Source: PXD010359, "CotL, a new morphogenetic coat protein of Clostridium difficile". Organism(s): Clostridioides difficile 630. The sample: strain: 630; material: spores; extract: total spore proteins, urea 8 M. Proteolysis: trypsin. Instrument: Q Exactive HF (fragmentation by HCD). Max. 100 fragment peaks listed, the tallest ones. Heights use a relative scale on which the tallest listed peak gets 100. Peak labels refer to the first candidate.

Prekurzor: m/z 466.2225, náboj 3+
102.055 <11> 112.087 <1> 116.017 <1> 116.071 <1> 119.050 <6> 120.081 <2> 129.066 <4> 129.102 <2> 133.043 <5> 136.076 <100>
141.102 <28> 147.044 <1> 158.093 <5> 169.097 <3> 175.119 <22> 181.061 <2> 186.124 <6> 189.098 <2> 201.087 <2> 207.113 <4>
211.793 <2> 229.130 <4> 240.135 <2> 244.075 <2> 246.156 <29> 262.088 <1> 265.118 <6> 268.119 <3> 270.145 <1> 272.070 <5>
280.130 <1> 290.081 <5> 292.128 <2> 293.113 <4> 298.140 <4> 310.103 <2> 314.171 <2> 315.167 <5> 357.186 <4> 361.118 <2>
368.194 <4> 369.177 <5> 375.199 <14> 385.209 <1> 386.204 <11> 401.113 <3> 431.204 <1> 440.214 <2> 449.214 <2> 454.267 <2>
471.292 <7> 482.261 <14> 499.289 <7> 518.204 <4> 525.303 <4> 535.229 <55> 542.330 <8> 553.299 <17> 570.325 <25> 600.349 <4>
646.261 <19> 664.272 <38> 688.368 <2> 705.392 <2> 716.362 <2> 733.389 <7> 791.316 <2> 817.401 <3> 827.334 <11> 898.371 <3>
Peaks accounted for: 175.119 [y1 +R], 246.156 [y2 +A], 375.199 [y3 +E], 535.229 [y4 +C[Carbamidomethyl]], 268.119 [y4++], 664.272 [y5 +E], 827.334 [y6 +Y], 898.371 [y7 +A], 186.124 [b1 +[Carbamidomethyl]-K], 315.167 [b2 +E], 386.204 [b3 +A], 499.289 [b4 +L], 570.325 [b5 +A], 733.389 [b6 +Y], 158.093 [y1-NH3], 229.130 [y2-NH3], 357.186 [y3-H2O], 518.204 [y4-NH3], 646.261 [y5-H2O], 298.140 [b2-NH3], 368.194 [b3-H2O], 369.177 [b3-NH3], 482.261 [b4-NH3], 553.299 [b5-NH3], 716.362 [b6-NH3], 471.292 [a4], 542.330 [a5], 705.392 [a6], 201.087 [EA internal], 262.088 [EC[Carbamidomethyl]-CO internal], 265.118 [YE-CO internal], 272.070 [EC[Carbamidomethyl]-H2O internal], 290.081 [EC[Carbamidomethyl] internal], 293.113 [YE internal], 314.171 [EAL internal], 361.118 [C[Carbamidomethyl]EA internal], 385.209 [EALA internal], 102.055 [Imm-E], 112.087 [Imm-R-NH3], 133.043 [Imm-C(cam)], 136.076 [Imm-Y]
Interpretation: [Carbamidomethyl]-KEALAYEC[Carbamidomethyl]EAR (strong); alternatively K[Carbamidomethyl]EALAYEC[Carbamidomethyl]EAR (very weak)
PTMs: carbamidomethylation on the N-terminus and carbamidomethylation on C8 | Formula: C58H93N17O21S | Calculated mass: 1395.6453 Da | Share of listed intensity explained: 83% | Bonds covered: 10 of 10 | Order not shown by the fragments: none